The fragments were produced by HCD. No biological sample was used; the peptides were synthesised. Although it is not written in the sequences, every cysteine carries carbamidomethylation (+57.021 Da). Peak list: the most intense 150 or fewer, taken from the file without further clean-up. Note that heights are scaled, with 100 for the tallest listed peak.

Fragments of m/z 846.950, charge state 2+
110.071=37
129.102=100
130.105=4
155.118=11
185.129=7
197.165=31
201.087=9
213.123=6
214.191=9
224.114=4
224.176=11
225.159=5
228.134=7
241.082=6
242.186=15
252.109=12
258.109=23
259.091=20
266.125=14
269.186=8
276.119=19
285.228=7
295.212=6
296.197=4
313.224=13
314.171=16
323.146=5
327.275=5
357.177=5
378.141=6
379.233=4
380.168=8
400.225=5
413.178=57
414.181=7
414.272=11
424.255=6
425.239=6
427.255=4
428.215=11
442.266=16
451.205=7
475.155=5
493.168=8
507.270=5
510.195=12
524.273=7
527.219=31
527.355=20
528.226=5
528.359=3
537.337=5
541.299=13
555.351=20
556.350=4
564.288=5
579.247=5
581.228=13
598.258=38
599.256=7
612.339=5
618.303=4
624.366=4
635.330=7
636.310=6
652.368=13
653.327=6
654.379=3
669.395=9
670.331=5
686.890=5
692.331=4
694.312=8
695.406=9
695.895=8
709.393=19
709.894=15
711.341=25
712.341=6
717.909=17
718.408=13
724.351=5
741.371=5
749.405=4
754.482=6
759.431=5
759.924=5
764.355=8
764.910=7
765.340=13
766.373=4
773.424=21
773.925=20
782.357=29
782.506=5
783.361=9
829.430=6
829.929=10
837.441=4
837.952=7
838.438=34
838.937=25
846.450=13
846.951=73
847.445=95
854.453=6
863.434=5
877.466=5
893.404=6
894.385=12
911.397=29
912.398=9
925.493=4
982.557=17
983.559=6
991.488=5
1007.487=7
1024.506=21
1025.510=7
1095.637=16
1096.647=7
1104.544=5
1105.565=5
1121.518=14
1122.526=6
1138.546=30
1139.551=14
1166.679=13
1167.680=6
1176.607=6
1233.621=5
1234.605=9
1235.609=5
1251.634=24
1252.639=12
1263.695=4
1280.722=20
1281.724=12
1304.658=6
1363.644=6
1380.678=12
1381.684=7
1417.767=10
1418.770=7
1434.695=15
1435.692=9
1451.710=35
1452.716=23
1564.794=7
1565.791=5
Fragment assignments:
276.119 y2 +QE
413.178 y3 +H
527.219 y4 +N
598.258 y5 +A
711.341 y6 +L
1024.506 y9 +LEA
1138.546 y10 +N
1251.634 y11 +L
1380.678 y12 +E
1451.710 y13 +A
1564.794 y14 +I
242.186 b2 +KI
313.224 b3 +A
442.266 b4 +E
555.351 b5 +L
669.395 b6 +N
982.557 b9 +LEA
1095.637 b10 +L
1166.679 b11 +A
1280.722 b12 +N
1417.767 b13 +H
709.393 b13++
773.424 b14++ +Q
258.109 y2-H2O
259.091 y2-NH3
510.195 y4-NH3
581.228 y5-NH3
694.312 y6-NH3
893.404 y8-H2O
1007.487 y9-NH3
1121.518 y10-NH3
1233.621 y11-H2O
1234.605 y11-NH3
1363.644 y12-NH3
1434.695 y13-NH3
224.176 b2-H2O
225.159 b2-NH3
295.212 b3-H2O
296.197 b3-NH3
424.255 b4-H2O
425.239 b4-NH3
537.337 b5-H2O
652.368 b6-NH3
1263.695 b12-NH3
764.910 b14-NH3++
214.191 a2
285.228 a3
414.272 a4
527.355 a5
837.952 parent-H2O++
838.438 parent-NH3++
846.951 parent++
185.129 int. IA
201.087 int. AE
224.114 int. NH-CO
228.134 int. LN
252.109 int. NH
266.125 int. HQ
314.171 int. IAE
323.146 int. ANH
357.177 int. ELN
380.168 int. NHQ
427.255 int. IAEL
428.215 int. AELN
451.205 int. ANHQ
110.071 imm. H
414.181 y3 M+1
528.226 y4 M+1
528.359 a5 M+1
556.350 b5 M+1
599.256 y5 M+1
709.894 b13++ M+1
712.341 y6 M+1
773.925 b14++ M+1
838.937 parent-NH3++ M+1
847.445 parent++ M+1
983.559 b9 M+1
1025.510 y9 M+1
1096.647 b10 M+1
1122.526 y10-NH3 M+1
1139.551 y10 M+1
1167.680 b11 M+1
1235.609 y11-NH3 M+1
1252.639 y11 M+1
1281.724 b12 M+1
1381.684 y12 M+1
1418.770 b13 M+1
1435.692 y13-NH3 M+1
1452.716 y13 M+1
1565.791 y14 M+1
Peptide call: KIAELNLEALANHQE (confidence 99%)
Modified residues: none
Elemental formula: C73H121N21O25
Precursor neutral mass: 1691.885 Da
Order not shown by the fragments: L7-A9